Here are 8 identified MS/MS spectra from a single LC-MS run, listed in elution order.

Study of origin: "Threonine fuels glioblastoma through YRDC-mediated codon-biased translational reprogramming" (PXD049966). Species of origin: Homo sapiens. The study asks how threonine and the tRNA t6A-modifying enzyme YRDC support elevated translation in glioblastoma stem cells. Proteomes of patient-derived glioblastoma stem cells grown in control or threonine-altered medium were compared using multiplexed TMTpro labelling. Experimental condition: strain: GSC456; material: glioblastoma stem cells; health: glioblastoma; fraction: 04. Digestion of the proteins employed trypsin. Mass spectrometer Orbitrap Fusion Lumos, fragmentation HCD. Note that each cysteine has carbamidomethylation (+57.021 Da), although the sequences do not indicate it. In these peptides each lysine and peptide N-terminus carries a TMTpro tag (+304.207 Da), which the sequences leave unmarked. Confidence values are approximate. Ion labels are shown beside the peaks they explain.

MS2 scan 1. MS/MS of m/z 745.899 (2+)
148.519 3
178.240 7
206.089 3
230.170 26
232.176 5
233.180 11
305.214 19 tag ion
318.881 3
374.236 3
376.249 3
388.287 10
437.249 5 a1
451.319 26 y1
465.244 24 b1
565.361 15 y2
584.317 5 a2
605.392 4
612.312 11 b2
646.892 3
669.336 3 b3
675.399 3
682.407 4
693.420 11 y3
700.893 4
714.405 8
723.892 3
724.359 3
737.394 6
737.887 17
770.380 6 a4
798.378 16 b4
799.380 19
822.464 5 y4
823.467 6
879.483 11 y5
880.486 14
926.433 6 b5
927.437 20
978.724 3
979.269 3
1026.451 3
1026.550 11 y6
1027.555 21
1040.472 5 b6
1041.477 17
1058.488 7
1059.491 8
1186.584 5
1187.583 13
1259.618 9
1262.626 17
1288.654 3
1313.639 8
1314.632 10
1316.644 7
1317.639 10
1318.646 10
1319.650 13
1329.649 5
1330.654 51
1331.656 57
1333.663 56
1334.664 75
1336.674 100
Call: CFGEQNK (near certain)
Bonds covered: 6 of 6
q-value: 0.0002
Taxon: Homo sapiens
Residues whose order the peaks leave open: none

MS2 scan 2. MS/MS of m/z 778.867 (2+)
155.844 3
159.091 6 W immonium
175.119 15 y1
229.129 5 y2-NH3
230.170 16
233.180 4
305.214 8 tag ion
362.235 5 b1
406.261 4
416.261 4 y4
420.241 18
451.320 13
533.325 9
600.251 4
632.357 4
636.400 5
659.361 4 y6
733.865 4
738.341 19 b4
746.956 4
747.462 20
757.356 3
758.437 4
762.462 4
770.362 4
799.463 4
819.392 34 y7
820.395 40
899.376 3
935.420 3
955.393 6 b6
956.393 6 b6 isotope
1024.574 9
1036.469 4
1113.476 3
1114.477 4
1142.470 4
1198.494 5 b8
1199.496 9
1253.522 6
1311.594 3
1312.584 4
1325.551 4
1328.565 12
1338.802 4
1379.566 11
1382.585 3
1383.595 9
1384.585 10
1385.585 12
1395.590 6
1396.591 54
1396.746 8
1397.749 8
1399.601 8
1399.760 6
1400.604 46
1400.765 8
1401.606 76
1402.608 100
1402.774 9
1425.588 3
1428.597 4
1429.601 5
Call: GCTDCGWGLAR (very likely)
Bonds covered: 7 of 10
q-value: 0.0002
Taxon: Homo sapiens
Residues whose order the peaks leave open: C2-D4, L9-A10

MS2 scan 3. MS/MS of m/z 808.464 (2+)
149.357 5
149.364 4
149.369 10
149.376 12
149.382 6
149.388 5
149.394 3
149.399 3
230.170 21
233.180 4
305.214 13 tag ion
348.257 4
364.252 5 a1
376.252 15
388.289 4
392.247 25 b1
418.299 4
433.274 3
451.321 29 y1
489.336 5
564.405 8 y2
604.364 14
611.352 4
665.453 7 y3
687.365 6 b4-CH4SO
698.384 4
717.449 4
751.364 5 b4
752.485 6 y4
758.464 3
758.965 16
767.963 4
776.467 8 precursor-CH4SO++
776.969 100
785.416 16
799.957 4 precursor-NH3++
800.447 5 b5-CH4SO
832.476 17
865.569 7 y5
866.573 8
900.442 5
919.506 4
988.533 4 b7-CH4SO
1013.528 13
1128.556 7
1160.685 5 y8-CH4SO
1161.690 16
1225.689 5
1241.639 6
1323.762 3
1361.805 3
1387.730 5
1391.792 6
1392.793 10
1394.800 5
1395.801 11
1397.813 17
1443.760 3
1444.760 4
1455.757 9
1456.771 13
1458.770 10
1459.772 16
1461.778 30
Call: SPM[+15.9949]DLSTIK (very likely)
Bonds covered: 6 of 8
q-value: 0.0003
Taxon: Homo sapiens
Residues whose order the peaks leave open: P2-D4

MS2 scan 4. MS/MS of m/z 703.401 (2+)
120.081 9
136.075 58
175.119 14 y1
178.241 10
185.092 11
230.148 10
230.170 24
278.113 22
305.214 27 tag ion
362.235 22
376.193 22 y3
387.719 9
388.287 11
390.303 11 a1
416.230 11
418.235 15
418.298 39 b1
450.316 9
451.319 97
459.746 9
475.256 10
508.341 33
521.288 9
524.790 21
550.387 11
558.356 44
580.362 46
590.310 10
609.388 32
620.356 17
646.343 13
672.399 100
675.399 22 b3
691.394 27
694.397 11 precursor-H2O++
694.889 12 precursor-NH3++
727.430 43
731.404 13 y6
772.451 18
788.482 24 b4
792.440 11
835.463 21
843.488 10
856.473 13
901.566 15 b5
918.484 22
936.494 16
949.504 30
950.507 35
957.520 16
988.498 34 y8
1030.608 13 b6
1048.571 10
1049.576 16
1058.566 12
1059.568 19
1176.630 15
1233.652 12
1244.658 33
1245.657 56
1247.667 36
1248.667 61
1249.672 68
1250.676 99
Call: LQELLESNR (very likely)
Bonds covered: 6 of 8
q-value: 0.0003
Taxon: Homo sapiens
Residues whose order the peaks leave open: Q2-E3, S7-N8

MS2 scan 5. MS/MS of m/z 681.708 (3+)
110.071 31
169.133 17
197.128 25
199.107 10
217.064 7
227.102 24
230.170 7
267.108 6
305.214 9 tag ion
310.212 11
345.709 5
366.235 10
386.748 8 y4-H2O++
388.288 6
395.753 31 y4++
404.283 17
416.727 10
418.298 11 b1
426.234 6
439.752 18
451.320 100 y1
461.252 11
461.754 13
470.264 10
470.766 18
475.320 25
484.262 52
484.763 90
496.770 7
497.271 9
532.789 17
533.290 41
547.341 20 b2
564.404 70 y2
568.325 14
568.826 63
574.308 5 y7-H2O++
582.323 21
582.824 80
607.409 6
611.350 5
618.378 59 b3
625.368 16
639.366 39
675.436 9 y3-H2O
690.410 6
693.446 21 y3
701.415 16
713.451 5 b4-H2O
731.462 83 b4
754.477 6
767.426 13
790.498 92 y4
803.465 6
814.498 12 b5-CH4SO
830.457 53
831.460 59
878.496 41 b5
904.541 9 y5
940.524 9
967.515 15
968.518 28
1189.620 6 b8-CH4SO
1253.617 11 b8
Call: LEALM[+15.9949]CTNPEIK (near certain)
Bonds covered: 10 of 11
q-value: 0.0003
Taxon: Homo sapiens
Residues whose order the peaks leave open: C6-T7

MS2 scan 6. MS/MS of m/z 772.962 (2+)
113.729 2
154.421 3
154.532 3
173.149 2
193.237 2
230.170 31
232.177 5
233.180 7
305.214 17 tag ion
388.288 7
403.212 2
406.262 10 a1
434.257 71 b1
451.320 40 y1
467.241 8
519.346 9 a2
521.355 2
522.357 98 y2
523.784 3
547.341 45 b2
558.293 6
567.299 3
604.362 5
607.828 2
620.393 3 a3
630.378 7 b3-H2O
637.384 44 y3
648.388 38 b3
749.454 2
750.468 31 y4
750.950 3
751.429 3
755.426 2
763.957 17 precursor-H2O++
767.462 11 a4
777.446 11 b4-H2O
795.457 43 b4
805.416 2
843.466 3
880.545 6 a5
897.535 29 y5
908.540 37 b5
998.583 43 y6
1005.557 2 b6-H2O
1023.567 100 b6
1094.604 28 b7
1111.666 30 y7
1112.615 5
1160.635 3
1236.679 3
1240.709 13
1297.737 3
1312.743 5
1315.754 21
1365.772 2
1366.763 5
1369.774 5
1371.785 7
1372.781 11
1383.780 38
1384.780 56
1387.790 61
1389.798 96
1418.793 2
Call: EITFLDAK (near certain)
Bonds covered: 7 of 7
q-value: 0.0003
Taxon: Homo sapiens
Residues whose order the peaks leave open: none

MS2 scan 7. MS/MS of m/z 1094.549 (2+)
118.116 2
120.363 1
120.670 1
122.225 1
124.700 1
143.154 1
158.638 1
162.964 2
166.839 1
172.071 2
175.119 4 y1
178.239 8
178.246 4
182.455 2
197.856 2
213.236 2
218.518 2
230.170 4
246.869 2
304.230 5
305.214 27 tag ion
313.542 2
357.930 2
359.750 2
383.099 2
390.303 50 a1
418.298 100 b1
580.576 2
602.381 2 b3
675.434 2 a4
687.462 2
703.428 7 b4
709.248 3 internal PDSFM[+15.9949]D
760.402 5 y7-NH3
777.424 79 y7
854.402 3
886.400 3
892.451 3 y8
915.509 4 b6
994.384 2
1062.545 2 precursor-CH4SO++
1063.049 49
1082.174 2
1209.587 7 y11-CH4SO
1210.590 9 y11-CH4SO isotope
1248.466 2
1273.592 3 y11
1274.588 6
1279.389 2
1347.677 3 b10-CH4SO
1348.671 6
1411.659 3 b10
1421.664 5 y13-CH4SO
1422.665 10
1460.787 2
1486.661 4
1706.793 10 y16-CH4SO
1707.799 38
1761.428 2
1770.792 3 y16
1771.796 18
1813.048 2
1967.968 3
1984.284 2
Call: IPSTPDSFM[+15.9949]DPASALYR (very likely)
Bonds covered: 7 of 16
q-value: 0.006
Taxon: Homo sapiens
Residues whose order the peaks leave open: P2-S3, P5-D6, S7-M9, P11-Y16

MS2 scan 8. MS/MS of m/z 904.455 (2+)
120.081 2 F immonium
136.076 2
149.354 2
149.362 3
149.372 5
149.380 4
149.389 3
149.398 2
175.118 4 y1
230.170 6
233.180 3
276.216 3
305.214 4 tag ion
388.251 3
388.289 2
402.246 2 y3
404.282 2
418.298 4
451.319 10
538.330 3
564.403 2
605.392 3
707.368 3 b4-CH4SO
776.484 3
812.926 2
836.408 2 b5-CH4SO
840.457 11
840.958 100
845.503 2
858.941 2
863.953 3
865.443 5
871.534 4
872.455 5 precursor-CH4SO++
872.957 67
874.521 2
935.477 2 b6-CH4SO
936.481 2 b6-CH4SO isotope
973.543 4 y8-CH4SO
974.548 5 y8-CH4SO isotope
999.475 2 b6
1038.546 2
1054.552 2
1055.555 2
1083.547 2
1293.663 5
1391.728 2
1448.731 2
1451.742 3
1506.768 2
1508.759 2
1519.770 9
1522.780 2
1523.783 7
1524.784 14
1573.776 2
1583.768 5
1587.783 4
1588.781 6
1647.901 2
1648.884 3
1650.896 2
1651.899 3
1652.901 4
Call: M[+15.9949]GFDEVFM[+15.9949]INLR (very likely)
Bonds covered: 3 of 11
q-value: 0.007
Taxon: Homo sapiens
Residues whose order the peaks leave open: M1-V6, F7-I9, N10-L11